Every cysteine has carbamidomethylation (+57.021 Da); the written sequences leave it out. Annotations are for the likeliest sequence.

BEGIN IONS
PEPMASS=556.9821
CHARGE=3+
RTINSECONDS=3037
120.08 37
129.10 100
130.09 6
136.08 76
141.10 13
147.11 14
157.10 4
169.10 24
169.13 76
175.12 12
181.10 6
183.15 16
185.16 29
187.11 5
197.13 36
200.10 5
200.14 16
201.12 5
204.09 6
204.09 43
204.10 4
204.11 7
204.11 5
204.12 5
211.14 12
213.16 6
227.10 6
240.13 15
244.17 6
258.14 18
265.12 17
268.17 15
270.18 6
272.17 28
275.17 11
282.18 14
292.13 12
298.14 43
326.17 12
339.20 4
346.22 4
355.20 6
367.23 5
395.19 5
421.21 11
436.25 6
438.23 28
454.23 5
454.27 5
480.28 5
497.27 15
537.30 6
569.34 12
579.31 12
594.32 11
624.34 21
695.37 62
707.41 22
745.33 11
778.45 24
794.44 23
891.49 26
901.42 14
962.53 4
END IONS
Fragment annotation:
- y1 +K, 147.11
- y2 +Q, 275.17
- y3 +Y, 438.23
- y4 +V, 537.30
- y5 +S, 624.34
- y6 +A, 695.37
- y7 +V, 794.44
- y8 +P, 891.49
- y9 +A, 962.53
- b2 +AK, 200.14
- b5 +PAE, 497.27
- b6 +P, 594.32
- b7 +I, 707.41
- b8 +A, 778.45
- y1-H2O, 129.10
- y1-NH3, 130.09
- y2-NH3, 258.14
- y3-NH3, 421.21
- b5-H2O++, 240.13
- internal APV, 268.17
- internal PIA, 282.18
- internal PAE, 298.14
- internal APVA, 339.20
- internal PVAS, 355.20
- internal PAEP, 395.19
- internal PVASV, 454.27
- internal PAEPIA, 579.31
- imm(Y), 136.08
Top hit: AKPAEPIAPVASVYQK (0.99)
Modifications: none
Molecular formula: C77H125N19O22
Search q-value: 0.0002
Precursor neutral mass: 1667.924 Da
Order not fixed by the main ion series: A1-K2, P3-E5

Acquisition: Digestion: trypsin. Spectra from Q Exactive.